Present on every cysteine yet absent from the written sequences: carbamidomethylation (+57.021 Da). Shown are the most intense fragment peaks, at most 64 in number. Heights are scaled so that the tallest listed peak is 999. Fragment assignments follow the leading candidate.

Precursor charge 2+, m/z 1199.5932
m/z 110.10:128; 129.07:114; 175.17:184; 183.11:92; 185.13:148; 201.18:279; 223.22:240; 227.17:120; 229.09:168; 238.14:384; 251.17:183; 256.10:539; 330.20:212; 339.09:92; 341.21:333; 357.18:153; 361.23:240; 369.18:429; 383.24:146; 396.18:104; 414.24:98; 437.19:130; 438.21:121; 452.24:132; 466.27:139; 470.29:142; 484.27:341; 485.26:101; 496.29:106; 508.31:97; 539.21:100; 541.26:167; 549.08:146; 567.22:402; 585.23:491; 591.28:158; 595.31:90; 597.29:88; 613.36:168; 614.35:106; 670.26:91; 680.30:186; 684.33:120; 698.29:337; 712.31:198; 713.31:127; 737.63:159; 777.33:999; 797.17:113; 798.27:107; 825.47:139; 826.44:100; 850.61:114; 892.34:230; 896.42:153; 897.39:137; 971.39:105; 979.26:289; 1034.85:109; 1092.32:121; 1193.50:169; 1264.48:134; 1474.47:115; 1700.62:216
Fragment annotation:
ion	m/z
y1	175.17
a2	201.18
b2	229.09
b3	330.20
y2	361.23
b5-H2O	496.29
b6-H2O	567.22
b6	585.23
y4	591.28
a7	670.26
b7-H2O	680.30
b7	698.29
y6	777.33
y7	892.34
a9	896.42
y8	979.26
y9	1092.32
y10	1193.50
y11	1264.48
Putative peptide: DITPSALPEPIATLSN[+0.9840]GETEWR (confidence 0.99)
Mods: deamidation on N16
Molecular formula: C105H164N26O38
Calculated monoisotopic mass: 2397.1700 Da
Observed mass: 2397.172 Da
Order not shown by the fragments: D1-I2, P4-A6, P8-I11, G17-E18, T19-E20

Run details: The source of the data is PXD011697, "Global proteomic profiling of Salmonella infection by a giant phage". The sample is from Salmonella phage SPN3US. Sample details: material: cells; medium: M9CA medium with glucose. Digest: trypsin. Source instrument: Orbitrap Fusion Lumos. Expect fragment mass errors of up to 0.5 m/z.